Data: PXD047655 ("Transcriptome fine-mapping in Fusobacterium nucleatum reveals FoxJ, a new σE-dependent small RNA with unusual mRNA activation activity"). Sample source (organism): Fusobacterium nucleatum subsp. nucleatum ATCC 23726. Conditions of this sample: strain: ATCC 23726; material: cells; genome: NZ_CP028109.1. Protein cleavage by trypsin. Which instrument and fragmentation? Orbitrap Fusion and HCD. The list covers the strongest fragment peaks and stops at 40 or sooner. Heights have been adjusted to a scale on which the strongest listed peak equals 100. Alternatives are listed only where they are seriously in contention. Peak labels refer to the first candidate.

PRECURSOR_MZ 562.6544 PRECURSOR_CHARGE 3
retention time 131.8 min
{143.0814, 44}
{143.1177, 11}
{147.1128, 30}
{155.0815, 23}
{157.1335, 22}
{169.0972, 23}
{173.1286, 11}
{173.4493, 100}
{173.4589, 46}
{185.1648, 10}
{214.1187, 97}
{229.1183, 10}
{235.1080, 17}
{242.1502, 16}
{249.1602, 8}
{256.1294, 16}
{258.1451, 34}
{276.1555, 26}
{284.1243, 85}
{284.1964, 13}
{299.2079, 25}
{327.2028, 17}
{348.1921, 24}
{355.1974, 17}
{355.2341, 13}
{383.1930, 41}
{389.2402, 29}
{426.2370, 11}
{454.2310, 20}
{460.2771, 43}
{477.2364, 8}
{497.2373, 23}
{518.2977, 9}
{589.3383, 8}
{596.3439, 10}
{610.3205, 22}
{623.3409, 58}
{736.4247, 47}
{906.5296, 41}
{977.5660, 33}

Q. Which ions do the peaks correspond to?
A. {"147.1128": "y1", "276.1555": "y2", "389.2402": "y3", "460.2771": "y4", "623.3409": "y5", "736.4247": "y6", "906.5296": "y8", "977.5660": "y9", "143.0814": "b2", "214.1187": "b3", "327.2028": "b4", "610.3205": "b7", "258.1451": "y2-H2O", "299.2079": "a4", "155.0815": "PG internal", "229.1183": "EV internal", "235.1080": "YA internal", "242.1502": "AGL internal", "284.1243": "PGE internal", "284.1964": "GLL internal", "348.1921": "LYA internal", "355.2341": "AGLL internal", "383.1930": "PGEV internal", "454.2310": "PGEVA internal", "477.2364": "YALE internal"}

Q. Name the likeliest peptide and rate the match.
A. AAAIPGEVAGLLYALEK
Chance of being right: 0.99
Other candidates: -

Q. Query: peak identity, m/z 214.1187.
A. The annotation at m/z 214.1187 is b3, which stands for the first 3 residues (AAA), charge 1+.